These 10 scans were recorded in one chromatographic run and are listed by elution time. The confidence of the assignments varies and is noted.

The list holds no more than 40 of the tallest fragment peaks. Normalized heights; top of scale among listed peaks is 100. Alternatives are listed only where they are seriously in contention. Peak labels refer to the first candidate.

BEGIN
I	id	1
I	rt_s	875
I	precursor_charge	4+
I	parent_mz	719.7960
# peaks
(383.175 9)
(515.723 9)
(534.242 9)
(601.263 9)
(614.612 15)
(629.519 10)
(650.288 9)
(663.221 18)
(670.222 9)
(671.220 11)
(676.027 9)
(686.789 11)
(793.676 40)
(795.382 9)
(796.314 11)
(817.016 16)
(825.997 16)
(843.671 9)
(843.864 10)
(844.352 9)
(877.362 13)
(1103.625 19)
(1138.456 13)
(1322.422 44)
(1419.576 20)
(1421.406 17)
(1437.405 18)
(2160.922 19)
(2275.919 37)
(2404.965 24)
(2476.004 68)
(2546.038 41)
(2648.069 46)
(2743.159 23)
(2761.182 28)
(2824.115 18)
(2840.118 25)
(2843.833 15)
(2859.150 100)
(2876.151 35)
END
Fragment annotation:
383.18  b(4)-H2O
601.26  b(6)
826.00  y(23)+++
843.86  y(16)++
1103.63  y(11)
1138.46  y(21)++
2275.92  y(21)
2404.97  y(22)
2476.00  y(23)
2648.07  y(25)
Best candidate: NNTAAETEDDES(ph)DGEDRGGGTSGSLRR [less likely]; or NNTAAETEDDESDGEDRGGGTSGS(ph)LRR [less likely]; or NNTAAETEDDESDGEDRGGGTS(ph)GSLRR [less likely]; or NNTAAETEDDESDGEDRGGGT(ph)SGSLRR [less likely]

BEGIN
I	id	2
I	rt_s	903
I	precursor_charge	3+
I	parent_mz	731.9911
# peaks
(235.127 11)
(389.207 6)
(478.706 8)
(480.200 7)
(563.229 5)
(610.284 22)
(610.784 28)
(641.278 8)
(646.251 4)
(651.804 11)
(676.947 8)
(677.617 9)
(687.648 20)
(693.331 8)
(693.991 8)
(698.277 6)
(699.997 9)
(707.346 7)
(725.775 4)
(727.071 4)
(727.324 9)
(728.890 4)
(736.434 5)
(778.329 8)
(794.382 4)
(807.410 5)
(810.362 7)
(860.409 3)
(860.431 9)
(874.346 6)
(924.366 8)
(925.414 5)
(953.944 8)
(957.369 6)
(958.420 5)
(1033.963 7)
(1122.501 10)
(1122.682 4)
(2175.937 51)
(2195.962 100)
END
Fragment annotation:
610.28  y(11)++
610.78  y(11)++ isotope
651.80  y(12)-H3PO4++
707.35  b(6)
794.38  b(7)
810.36  y(7)
924.37  b(16)++
925.41  y(16)++
957.37  b(8)-H2O
1122.50  y(10)
Best candidate: QSEKPHST(ph)PPQSC(cam)TSDLSK [highly likely]
Mods: phosphorylation on T8 and carbamidomethylation on C13; Molecular formula: C86H141N26O37PS; Precursor mass error: +4.8 ppm; Intensity explained: 24%; Bonds covered: 7 of 18; Species: Homo sapiens

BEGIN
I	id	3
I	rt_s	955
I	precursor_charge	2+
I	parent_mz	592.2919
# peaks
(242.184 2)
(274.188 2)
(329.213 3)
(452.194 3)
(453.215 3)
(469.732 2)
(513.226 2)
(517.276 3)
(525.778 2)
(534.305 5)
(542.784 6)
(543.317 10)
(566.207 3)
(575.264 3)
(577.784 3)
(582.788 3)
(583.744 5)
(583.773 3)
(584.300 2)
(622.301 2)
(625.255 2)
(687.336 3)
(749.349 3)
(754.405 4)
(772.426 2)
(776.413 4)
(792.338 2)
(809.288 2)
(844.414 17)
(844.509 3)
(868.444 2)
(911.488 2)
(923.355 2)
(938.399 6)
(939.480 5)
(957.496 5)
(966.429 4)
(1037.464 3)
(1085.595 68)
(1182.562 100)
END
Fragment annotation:
242.18  b(2)
329.21  b(3)
583.77  parent-NH3++
625.26  b(5)
754.41  b(7)-H3PO4
844.41  y(8)-H3PO4
868.44  b(8)-H3PO4
939.48  b(9)-H3PO4
957.50  y(9)-H3PO4
966.43  b(8)
1037.46  b(9)
Best candidate: KLSS(ph)ENLNAK [highly likely]; or KLS(ph)SENLNAK [less likely]
Mods: phosphorylation on S4; Molecular formula: C46H83N14O20P; Precursor mass error: +3.9 ppm; Intensity explained: 16%; Bonds covered: 5 of 9; Species: Homo sapiens

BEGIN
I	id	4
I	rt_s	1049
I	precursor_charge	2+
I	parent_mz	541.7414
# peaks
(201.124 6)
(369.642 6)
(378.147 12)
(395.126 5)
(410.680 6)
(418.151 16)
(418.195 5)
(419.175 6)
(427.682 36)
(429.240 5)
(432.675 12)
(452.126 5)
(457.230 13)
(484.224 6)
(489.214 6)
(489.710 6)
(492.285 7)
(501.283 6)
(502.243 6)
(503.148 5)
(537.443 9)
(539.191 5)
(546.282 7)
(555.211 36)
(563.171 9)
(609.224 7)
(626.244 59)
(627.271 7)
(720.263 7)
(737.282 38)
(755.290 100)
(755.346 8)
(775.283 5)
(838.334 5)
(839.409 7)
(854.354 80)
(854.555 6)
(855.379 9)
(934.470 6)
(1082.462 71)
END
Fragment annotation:
201.12  a(2)
378.15  y(5)++
418.15  y(2)
419.18  y(6)-NH3++
427.68  y(6)++
457.23  b(4)
484.22  y(7)++
555.21  y(3)
609.22  y(4)-NH3
626.24  y(4)
737.28  y(5)-H2O
755.29  y(5)
854.35  y(6)
1082.46  parent
Best candidate: DIVEAHY(ph)R [almost certain]
Mods: phosphorylation on Y7; Molecular formula: C44H68N13O17P; Precursor mass error: +8.2 ppm; Intensity explained: 74%; Bonds covered: 6 of 7; Species: Homo sapiens

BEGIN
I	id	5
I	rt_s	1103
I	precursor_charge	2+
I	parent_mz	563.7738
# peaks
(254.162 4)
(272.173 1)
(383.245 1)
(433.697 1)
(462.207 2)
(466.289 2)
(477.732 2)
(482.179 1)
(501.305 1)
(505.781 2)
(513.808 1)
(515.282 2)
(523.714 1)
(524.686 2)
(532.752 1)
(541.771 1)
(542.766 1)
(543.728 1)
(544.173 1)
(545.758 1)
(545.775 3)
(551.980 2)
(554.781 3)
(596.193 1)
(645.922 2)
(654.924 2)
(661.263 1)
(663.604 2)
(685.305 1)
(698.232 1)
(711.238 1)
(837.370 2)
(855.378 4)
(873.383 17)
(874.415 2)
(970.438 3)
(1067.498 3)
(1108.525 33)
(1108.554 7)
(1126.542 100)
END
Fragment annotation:
254.16  b(2)
272.17  y(2)
685.31  y(5)
837.37  b(7)-H2O
855.38  b(7)
873.38  y(7)
970.44  y(8)
1126.54  parent
Best candidate: RPSTY(ph)GIPR [highly likely]
Mods: phosphorylation on Y5; Molecular formula: C46H76N15O16P; Precursor mass error: -0.1 ppm; Intensity explained: 60%; Bonds covered: 4 of 8; Species: Homo sapiens

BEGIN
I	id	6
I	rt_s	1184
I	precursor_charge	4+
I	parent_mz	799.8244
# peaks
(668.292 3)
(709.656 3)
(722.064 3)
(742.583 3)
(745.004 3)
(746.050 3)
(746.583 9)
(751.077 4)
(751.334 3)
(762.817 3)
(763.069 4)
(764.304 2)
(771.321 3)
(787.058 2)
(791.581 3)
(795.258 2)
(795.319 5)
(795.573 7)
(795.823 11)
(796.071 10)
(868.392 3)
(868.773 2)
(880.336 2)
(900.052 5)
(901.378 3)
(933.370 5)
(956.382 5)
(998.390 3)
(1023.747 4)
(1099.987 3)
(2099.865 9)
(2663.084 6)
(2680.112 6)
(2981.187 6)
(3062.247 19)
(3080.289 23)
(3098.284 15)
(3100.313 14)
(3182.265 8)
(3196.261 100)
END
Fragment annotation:
771.32  b(8)-H3PO4
795.32  parent-H2O++++
795.57  parent-NH3++++
795.82  parent-NH3++++ isotope
796.07  parent-NH3++++ 2nd isotope
1099.99  y(18)++
2099.87  y(17)
3196.26  parent
Best candidate: QS(ph)NASSDVEVEEKETSVSKEDT(ph)DHEEK [less likely]; or QS(ph)NASSDVEVEEKETSVS(ph)KEDTDHEEK [less likely]; or QSNAS(ph)SDVEVEEKETSVSKEDT(ph)DHEEK [less likely]; or QSNAS(ph)SDVEVEEKETSVS(ph)KEDTDHEEK [less likely]

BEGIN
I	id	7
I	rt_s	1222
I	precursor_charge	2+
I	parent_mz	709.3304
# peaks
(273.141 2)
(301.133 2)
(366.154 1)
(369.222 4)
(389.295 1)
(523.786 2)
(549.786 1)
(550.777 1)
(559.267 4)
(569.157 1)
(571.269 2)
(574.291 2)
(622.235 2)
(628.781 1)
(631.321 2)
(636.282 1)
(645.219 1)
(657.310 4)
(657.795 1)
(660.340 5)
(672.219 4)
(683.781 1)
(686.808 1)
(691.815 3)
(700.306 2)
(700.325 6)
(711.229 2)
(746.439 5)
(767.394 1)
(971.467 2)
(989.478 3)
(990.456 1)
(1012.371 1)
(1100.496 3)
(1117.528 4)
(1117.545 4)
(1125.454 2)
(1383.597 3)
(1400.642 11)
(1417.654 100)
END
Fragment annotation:
301.13  b(2)
559.27  y(8)++
636.28  b(9)++
660.34  parent-H3PO4++
672.22  b(4)
700.33  parent-H2O++
746.44  y(6)
971.47  y(7)-H2O
989.48  y(7)
1012.37  b(7)-H2O
1100.50  y(8)-NH3
1117.53  y(8)
1125.45  b(8)-H2O
1417.65  parent
Best candidate: NWQY(ph)QETIKK [highly likely]
Mods: phosphorylation on Y4; Molecular formula: C61H93N16O21P; Precursor mass error: +1.7 ppm; Intensity explained: 70%; Bonds covered: 4 of 9; Species: Homo sapiens

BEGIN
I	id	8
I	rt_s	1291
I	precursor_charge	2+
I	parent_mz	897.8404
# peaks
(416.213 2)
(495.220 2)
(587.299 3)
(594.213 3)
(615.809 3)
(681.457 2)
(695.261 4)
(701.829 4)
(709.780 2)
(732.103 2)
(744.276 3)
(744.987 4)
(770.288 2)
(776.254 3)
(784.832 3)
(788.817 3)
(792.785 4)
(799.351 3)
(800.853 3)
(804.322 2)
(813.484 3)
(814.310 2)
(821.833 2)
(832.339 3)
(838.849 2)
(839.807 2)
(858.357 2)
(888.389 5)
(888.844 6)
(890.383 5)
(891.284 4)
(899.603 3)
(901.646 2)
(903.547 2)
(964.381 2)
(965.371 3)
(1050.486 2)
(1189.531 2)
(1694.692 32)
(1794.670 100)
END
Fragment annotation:
594.21  b(5)
695.26  b(6)
792.79  y(12)++
814.31  b(7)-H2O
832.34  b(7)
888.84  parent-H2O++
1794.67  parent
Best candidate: LPS(ph)SETHPEES(ph)MYK [about even]; or LPSS(ph)ETHPEES(ph)MYK [less likely]; or LPS(ph)SETHPEESMY(ph)K [less likely]; or LPSSET(ph)HPEES(ph)MYK [less likely]

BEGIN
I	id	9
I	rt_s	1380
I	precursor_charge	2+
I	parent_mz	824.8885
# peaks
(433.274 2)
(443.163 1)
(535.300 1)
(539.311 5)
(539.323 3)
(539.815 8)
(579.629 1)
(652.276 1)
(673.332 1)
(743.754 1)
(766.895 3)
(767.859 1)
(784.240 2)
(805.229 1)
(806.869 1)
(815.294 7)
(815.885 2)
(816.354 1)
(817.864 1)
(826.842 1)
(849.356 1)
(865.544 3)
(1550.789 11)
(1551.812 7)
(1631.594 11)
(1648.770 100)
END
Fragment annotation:
433.27  y(7)++
539.31  y(9)++
673.33  y(11)++
784.24  b(7)
815.89  parent-H2O++
865.54  y(7)
1648.77  parent
Best candidate: TSDST(ph)PDPQRVPLR [less likely]; or TSDS(ph)TPDPQRVPLR [less likely]

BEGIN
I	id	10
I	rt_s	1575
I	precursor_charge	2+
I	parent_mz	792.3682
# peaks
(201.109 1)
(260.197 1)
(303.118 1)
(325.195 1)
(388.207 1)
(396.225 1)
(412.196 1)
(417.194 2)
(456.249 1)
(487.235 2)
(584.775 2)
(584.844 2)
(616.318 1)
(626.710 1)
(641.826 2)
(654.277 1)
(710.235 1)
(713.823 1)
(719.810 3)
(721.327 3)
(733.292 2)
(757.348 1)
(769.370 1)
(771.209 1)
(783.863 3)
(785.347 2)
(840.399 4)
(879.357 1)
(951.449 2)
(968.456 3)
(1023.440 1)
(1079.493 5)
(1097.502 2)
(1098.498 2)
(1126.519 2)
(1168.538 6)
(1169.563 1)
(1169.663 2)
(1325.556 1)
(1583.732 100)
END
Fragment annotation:
260.20  y(2)
303.12  b(3)
412.20  y(6)-NH3++
487.24  b(5)
584.78  y(9)++
721.33  y(11)++
783.86  parent-NH3++
840.40  y(6)
951.45  y(7)-NH3
968.46  y(7)
1079.49  y(8)-H2O
1097.50  y(8)
1098.50  y(8) isotope
1168.54  y(9)
1583.73  parent
Best candidate: AAC(cam)IAEQY(ph)HTVLK [almost certain]
Mods: carbamidomethylation on C3 and phosphorylation on Y8; Molecular formula: C66H107N18O23PS; Precursor mass error: +0.2 ppm; Intensity explained: 79%; Bonds covered: 7 of 12; Species: Homo sapiens

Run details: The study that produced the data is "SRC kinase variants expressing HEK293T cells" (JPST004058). Organism: Homo sapiens. Conditions of this sample: strain: HEK293T; material: cell lysate; extract: TiO2 phosphopeptide enrichment. enzyme=trypsin.